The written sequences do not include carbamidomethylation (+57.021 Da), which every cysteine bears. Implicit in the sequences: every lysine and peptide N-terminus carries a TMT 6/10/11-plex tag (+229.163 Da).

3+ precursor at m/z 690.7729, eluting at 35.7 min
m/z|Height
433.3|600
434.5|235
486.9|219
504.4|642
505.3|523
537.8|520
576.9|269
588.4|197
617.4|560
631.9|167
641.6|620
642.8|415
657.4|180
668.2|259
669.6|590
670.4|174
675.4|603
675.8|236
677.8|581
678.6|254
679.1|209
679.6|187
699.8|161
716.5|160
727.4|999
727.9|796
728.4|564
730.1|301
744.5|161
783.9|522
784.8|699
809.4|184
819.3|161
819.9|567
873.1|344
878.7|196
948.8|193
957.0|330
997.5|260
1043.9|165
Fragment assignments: {"433.3": "y(2)", "504.4": "y(3)", "617.4": "y(4)", "716.5": "y(5)", "997.5": "y(8)", "486.9": "b(4)++", "677.8": "b(8)++", "727.4": "b(9)++", "783.9": "b(10)++", "819.9": "b(11)++", "576.9": "b(6)-H2O++", "434.5": "y(2) isotope"}
Proposed peptide: KQEQTPLAVIAGK
Probability correct: 99%
Elemental formula: C85[13C]12H167N20[15N]3O25; Precursor error: +7.3 ppm; Cleavages seen: 6 of 12; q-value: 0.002; Peptide ends: one end was not made by the enzyme; Residues the ladder does not order: K1-Q4, P6-A8, G12-K13

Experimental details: The sample originates from Escherichia coli. Sample conditions: strain: DH5-alpha; material: cell lysate digest; medium: LB broth. The digestion used trypsin. Acquisition details: instrument Orbitrap Fusion, fragmentation CID. Expect fragment mass errors of up to 0.5 m/z.